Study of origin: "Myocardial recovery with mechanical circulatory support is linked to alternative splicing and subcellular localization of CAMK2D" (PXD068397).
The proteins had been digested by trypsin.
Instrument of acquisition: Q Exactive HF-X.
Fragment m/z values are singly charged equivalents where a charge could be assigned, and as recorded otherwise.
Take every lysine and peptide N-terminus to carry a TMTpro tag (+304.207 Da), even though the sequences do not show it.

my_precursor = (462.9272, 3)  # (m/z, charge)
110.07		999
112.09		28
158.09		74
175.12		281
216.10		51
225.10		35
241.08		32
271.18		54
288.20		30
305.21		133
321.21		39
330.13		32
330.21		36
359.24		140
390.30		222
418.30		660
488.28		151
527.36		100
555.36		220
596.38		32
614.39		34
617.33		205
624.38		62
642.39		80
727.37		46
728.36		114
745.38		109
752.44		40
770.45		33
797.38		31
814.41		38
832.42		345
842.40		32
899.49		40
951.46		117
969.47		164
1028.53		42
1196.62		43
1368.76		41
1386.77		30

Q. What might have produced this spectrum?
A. IHSQEEALR
Confidence: 0.99
Could also be: none close

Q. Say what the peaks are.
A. 110.07 is H immonium | 112.09 is R-NH3 immonium | 158.09 is y1-NH3+ | 175.12 is y1+ | 216.10 is SQ internal | 225.10 is HS internal | 271.18 is y2-NH3+ | 288.20 is y2+ | 305.21 is intact tag | 330.13 is EEA internal | 359.24 is y3+ | 390.30 is a1+ | 418.30 is b1+ | 488.28 is y4+ | 527.36 is a2+ | 555.36 is b2+ | 614.39 is a3+ | 617.33 is y5+ | 624.38 is b3-H2O+ | 642.39 is b3+ | 727.37 is y6-H2O+ | 728.36 is y6-NH3+ | 745.38 is y6+ | 752.44 is b4-H2O+ | 770.45 is b4+ | 814.41 is y7-H2O+ | 832.42 is y7+ | 899.49 is b5+ | 951.46 is y8-H2O+ | 969.47 is y8+ | 1028.53 is b6+ | 1386.77 is prec+

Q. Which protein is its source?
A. Pyridoxal kinase (PDXK, O00764), residues 162 to 170.

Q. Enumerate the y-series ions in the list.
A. y1, y2, y3, y4, y5, y6, y7 and y8.

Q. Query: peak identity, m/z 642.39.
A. m/z 642.39 is labelled b3+, which refers to the first 3 residues (IHS), charge 1+.